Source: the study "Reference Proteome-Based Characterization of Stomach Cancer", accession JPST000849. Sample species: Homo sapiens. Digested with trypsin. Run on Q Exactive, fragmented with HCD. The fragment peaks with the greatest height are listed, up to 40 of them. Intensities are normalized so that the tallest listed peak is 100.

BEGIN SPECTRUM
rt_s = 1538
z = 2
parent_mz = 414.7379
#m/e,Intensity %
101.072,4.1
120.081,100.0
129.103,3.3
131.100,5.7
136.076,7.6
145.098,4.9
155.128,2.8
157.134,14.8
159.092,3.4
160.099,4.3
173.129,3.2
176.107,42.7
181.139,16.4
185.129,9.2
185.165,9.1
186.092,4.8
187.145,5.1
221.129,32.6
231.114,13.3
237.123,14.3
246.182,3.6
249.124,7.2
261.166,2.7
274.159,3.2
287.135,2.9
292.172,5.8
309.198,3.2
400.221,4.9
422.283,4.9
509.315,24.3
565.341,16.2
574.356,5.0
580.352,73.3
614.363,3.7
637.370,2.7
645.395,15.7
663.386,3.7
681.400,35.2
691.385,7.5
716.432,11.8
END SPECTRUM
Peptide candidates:
* FTASIQR[Label:13C(6)]	99%
Mods: a heavy SILAC label on R7
Formula: C30[13C]6H59N11O11
Calculated monoisotopic mass: 827.4597 Da
Mass error: +1.9 ppm
Matched intensity: 61%
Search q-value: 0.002
From protein: Structural maintenance of chromosomes protein 4 (SMC4, Q9NTJ3)
Species: Homo sapiens
Ions assigned: y1 181.14, y2 309.20, y3 422.28, y4 509.32, y5 580.35, y6 681.40, b2 249.12, y2-NH3 292.17, y6-H2O 663.39, b2-H2O 231.11, a2 221.13, internal ASIQ 400.22, immonium Q 101.07, immonium F 120.08